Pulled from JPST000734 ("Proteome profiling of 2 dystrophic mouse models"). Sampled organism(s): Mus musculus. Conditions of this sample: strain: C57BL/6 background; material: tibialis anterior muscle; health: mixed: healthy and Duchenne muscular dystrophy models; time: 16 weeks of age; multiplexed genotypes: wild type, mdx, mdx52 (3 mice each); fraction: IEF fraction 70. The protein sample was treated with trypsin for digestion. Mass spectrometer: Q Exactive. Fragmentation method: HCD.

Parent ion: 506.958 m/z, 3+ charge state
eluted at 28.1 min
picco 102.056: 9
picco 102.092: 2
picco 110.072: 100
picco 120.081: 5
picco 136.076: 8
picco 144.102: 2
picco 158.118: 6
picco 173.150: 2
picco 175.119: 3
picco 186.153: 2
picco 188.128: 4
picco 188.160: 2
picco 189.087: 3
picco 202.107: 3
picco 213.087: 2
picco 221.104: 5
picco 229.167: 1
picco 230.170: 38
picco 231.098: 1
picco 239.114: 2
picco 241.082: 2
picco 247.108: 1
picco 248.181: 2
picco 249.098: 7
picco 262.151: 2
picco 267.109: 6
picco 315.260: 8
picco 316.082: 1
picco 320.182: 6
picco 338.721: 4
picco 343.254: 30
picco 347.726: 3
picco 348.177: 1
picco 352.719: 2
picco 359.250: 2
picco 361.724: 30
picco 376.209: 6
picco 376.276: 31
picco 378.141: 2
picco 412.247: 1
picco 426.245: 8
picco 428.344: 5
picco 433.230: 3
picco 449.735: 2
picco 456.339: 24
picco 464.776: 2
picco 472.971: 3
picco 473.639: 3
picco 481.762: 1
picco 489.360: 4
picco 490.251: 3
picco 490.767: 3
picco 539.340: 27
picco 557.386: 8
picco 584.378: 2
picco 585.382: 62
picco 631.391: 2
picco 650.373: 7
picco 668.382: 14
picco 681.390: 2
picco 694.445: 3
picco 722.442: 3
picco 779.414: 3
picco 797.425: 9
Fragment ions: 376.276 [y(1)] | 539.340 [y(2)] | 668.382 [y(3)] | 797.425 [y(4)] | 343.254 [b(1)] | 456.339 [b(2)] | 585.382 [b(3)] | 722.442 [b(4)] | 361.724 [b(4)^2+] | 426.245 [b(5)^2+] | 490.767 [b(6)^2+] | 359.250 [y(1)-NH3] | 650.373 [y(3)-H2O] | 779.414 [y(4)-H2O] | 352.719 [b(4)-H2O^2+] | 481.762 [b(6)-H2O^2+] | 315.260 [a(1)] | 428.344 [a(2)] | 557.386 [a(3)] | 694.445 [a(4)] | 239.114 [internal EH-CO] | 249.098 [internal EH-H2O] | 267.109 [internal EH] | 102.056 [imm. E] | 110.072 [imm. H] | 136.076 [imm. Y] | 230.170 [intact tag]
Proposed peptide: (+229.16)-LIEHQ(+0.98)EYK(+229.16) (prob. 99%)
PTMs: a TMT 6/10/11-plex tag on the N-terminus, deamidation on Q5 and a TMT 6/10/11-plex tag on K8
Chemical formula: C64[13C]8H113N13[15N]2O20
Explained intensity: 82%
Bond coverage: 7 of 7
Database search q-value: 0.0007
Precursor neutral mass: 1517.852 Da
Order taken from the database: none